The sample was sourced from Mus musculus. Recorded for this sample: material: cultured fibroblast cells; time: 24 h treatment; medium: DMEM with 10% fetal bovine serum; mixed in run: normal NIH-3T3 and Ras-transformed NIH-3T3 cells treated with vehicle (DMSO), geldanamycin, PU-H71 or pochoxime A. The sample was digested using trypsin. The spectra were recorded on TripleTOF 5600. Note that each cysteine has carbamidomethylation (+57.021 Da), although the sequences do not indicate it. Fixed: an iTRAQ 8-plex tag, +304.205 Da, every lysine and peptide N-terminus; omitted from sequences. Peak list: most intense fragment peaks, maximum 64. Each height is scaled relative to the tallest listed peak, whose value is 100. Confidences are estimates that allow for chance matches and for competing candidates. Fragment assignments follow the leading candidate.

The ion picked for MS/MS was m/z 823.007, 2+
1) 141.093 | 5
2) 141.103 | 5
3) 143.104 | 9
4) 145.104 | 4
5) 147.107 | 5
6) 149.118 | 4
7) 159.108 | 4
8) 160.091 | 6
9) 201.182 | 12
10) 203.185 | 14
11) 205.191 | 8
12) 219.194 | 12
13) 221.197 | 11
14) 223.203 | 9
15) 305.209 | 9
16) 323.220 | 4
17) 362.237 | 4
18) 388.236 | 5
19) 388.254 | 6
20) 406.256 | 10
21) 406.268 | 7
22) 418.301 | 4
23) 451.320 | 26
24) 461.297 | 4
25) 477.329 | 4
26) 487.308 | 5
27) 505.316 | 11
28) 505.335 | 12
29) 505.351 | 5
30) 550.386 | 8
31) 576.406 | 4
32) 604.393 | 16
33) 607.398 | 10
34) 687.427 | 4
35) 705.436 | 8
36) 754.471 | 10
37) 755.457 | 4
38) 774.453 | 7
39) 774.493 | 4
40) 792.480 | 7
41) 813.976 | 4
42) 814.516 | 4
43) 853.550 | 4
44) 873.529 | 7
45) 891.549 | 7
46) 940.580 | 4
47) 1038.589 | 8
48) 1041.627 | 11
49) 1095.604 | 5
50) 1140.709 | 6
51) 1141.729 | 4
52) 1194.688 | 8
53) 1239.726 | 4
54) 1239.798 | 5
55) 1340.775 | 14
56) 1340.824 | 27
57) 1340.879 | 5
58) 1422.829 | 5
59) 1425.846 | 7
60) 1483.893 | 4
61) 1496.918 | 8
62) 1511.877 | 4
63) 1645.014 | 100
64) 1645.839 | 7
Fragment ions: 406.256 (b1), 451.320 (y1), 477.329 (a2), 505.335 (b2), 550.386 (y2), 576.406 (a3), 604.393 (b3), 607.398 (y3), 687.427 (b4-H2O), 705.436 (b4), 754.471 (y4), 774.453 (b5-H2O), 792.480 (b5), 853.550 (y5), 873.529 (b6-H2O), 891.549 (b6), 940.580 (y6), 1041.627 (y7), 1140.709 (y8), 1194.688 (b9), 1645.014 (parent)
Proposed peptides:
- TVVTSVFGVK | 99%
Calculated monoisotopic mass: 1644.0072 Da; Matched intensity: 48%; Protein's organism: Mus musculus; Measured neutral mass: 1643.999 Da